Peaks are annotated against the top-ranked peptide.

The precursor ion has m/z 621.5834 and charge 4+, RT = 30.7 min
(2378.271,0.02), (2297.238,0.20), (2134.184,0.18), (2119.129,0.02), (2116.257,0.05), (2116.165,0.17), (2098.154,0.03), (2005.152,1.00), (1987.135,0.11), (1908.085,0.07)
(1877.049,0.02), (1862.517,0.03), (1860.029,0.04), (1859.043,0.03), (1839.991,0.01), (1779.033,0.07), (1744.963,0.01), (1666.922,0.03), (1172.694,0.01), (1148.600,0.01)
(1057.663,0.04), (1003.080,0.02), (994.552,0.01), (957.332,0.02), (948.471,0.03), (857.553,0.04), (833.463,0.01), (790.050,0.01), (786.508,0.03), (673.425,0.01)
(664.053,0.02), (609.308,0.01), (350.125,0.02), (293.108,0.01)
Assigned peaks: 673.43 [y5]; 786.51 [y6 +I]; 857.55 [y7 +A]; 1057.66 [y9 +SL]; 1172.69 [y10 +D]; 833.46 [y14^2]; 1779.03 [y15 +I]; 1908.09 [y16 +E]; 2005.15 [y17 +P]; 1003.08 [y17^2]; 2134.18 [y18 +E]; 2297.24 [y19 +Y]; 350.13 [b3 +DAY]; 1987.14 [y17-18]; 994.55 [y17-17^2]; 2116.17 [y18-18]; 293.11 [int YE]
Top hit: DAYEPEISRLHDSLAIERKIK (0.99)
Modified residues: none | Cleavages seen: 11 of 20 | Protein: Signal peptidase complex subunit 2 (SPCS2, Q15005) | Organism: Homo sapiens | Residues whose order the peaks leave open: D1-A2, S8-H11, S13-L14, E17-K21

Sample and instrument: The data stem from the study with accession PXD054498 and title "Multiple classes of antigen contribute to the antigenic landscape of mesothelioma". Derived from Homo sapiens. The sample: material: pleural effusion cells; clinical group: epithelioid malignant pleural mesothelioma; extract: HLA class I peptides (W6/32 immunoprecipitation). Take into account that no protease digestion was applied to these peptides. Spectra from Bruker Daltonics timsTOF series.